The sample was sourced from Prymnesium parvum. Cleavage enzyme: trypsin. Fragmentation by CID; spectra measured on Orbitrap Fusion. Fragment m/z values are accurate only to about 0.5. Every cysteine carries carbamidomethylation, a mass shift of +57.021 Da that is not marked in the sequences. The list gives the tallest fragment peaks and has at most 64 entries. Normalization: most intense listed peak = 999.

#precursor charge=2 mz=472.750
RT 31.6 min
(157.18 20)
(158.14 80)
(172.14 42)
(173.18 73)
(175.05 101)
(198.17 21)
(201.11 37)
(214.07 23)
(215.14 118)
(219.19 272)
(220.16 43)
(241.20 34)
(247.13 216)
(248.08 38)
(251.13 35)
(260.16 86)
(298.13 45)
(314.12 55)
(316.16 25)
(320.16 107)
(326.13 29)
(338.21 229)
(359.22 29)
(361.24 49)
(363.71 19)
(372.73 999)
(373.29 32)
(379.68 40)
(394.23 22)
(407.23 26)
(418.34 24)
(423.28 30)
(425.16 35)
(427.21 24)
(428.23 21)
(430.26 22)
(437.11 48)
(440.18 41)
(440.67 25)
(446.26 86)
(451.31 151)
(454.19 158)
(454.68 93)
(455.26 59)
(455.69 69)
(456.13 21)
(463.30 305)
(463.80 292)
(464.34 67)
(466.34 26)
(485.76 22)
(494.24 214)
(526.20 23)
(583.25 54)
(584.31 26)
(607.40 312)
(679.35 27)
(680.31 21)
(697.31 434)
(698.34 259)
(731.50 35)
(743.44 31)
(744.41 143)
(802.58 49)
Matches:
* SIHLSTMR: 98%
Modified residues: none | Molecular formula: C39H69N13O12S | Calculated monoisotopic mass: 943.4909 Da | Cleavages seen: 5 of 7 | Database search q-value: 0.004 | Source protein: ACT domain-containing protein (AB1Y20_002612, A0AB34J9J7) | Residues: 122-129 | Organism: Prymnesium parvum | Neutral mass: 943.485 Da | Order taken from the database: S1-I2, T6-M7
Assigned peaks:
  157.18 y1-H2O
  158.14 y1-NH3
  173.18 a2
  175.05 y1
  201.11 b2
  320.16 b3-H2O
  338.21 b3
  372.73 y6++
  407.23 y3
  423.28 a4
  451.31 b4
  463.30 prec-H2O++
  494.24 y4
  607.40 y5
  744.41 y6